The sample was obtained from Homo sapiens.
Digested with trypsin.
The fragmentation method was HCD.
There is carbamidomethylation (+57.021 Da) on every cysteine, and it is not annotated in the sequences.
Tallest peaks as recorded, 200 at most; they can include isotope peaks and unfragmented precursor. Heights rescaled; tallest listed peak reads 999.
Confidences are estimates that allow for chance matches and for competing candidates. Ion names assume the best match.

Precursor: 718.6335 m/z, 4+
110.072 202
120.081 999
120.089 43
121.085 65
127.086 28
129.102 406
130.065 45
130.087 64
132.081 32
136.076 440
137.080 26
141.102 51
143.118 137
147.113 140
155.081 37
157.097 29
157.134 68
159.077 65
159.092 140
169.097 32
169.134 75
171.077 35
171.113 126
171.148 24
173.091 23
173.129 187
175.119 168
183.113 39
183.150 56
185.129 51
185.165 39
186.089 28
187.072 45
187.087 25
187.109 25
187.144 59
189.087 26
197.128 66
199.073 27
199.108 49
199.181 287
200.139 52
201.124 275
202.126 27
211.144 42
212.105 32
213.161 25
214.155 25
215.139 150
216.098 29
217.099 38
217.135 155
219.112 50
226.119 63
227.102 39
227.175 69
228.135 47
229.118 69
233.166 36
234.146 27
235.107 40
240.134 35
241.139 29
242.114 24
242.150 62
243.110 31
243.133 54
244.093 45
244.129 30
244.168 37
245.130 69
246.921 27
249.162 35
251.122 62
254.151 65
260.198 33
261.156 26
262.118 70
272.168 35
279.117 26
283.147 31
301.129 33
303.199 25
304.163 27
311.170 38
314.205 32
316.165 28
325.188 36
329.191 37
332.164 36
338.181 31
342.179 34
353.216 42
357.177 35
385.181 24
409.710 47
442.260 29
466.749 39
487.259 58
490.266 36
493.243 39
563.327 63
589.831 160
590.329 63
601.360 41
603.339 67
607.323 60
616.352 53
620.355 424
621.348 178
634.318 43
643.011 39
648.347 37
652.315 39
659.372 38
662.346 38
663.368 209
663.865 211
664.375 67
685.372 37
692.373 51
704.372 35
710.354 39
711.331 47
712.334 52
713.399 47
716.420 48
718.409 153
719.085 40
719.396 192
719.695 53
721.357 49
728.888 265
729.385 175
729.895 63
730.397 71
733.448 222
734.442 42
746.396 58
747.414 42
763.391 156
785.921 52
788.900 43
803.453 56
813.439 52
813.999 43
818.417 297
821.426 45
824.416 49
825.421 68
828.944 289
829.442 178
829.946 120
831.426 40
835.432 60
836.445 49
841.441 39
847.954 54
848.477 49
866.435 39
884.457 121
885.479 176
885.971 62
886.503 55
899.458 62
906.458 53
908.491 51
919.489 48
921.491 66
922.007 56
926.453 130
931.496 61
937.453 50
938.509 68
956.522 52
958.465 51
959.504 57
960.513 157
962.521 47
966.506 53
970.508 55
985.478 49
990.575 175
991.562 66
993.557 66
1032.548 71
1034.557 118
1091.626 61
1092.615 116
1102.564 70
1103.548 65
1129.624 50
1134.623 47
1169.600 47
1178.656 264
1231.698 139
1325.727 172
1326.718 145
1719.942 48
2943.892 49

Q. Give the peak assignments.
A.
147.113: y1 +K
563.327: y4 +PRY
620.355: y5 +G
733.448: y6 +I
990.575: y9 +GSL
1091.626: y10 +T
1178.656: y11 +S
589.831: y11++
1325.727: y12 +F
663.368: y12++
728.888: y13++ +M
828.944: y15++ +SL
885.479: y16++ +I
956.522: y18++ +AA
262.118: b2 +FN
1102.564: b10
129.102: y1-H2O
130.087: y1-NH3
716.420: y6-NH3
242.150: internal VAA
332.164: internal SLM
357.177: internal QDL
120.081: imm. F
136.076: imm. Y
121.085: imm. F isotope
137.080: imm. Y isotope
590.329: y11++ isotope
663.865: y12++ isotope
729.385: y13++ isotope
829.442: y15++ isotope
829.946: y15++ 2nd isotope

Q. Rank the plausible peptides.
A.
- FNQDLDKVAAISLMFSTGSLIGPRYK 0.99

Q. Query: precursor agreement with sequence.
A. Theoretical m/z 718.6323; mass error +1.7 ppm.

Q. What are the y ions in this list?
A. y1, y4, y5, y6, y9, y10, y11, y12, y13, y15, y16 and y18.

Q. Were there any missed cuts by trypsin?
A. 2, namely after K7 and R24.

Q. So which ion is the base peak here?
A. m/z 120.081 is identified as imm. F, representing the immonium ion of phenylalanine.